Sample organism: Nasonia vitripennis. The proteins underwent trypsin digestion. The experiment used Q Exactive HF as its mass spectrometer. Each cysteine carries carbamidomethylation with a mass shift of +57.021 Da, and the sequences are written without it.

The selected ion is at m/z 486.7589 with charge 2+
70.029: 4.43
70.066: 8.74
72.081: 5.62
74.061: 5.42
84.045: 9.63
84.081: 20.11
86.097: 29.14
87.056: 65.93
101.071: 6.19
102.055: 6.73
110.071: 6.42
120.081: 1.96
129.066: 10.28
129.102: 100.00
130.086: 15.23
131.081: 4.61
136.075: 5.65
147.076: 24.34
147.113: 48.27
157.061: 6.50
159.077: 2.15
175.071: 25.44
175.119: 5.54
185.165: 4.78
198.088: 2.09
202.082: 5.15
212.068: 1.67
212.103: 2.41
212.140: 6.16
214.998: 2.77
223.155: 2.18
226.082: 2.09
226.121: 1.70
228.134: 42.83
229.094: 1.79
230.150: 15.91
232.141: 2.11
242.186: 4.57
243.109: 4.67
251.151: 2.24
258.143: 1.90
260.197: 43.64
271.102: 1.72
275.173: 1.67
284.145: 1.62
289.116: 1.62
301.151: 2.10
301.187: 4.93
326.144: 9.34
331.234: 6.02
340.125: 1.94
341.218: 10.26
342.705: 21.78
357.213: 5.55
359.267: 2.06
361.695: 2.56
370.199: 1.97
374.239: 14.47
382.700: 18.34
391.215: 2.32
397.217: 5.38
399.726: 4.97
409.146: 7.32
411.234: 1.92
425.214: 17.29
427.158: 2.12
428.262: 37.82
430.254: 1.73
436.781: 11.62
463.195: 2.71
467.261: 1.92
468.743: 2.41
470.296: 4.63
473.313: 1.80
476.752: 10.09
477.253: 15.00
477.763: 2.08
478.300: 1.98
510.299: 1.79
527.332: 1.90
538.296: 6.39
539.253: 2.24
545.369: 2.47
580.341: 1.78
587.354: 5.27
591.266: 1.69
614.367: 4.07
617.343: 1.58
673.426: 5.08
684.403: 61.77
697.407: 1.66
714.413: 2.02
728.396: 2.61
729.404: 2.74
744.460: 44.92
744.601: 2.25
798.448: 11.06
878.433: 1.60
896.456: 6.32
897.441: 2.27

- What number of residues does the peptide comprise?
  9 residues long.

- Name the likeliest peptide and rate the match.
  SSNPNNVIK
ID confidence: secure, 99%

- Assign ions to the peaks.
  147.113 -> y1 +K; 260.197 -> y2 +I; 359.267 -> y3 +V; 473.313 -> y4 +N; 587.354 -> y5 +N; 684.403 -> y6 +P; 342.705 -> y6++; 798.448 -> y7 +N; 399.726 -> y7++; 175.071 -> b2 +SS; 289.116 -> b3 +N; 129.102 -> y1-H2O; 130.086 -> y1-NH3; 242.186 -> y2-H2O; 391.215 -> y7-NH3++; 157.061 -> b2-H2O; 271.102 -> b3-H2O; 147.076 -> a2; 326.144 -> int(NPN); 425.214 -> int(PNNV); 538.296 -> int(PNNVI); 70.066 -> Imm-P; 72.081 -> Imm-V; 84.081 -> Imm-K-NH3; 86.097 -> Imm-L/I; 87.056 -> Imm-N

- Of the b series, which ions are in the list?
  b2 and b3.

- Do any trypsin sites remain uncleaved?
  Zero missed sites.

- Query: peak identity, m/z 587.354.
  m/z 587.354 is assigned as y5, that is, the last 5 residues (NNVIK), charge 1+.

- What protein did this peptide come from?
  Phosphoribosylformylglycinamidine synthase (A0A7M7QV66), residues 254 to 262.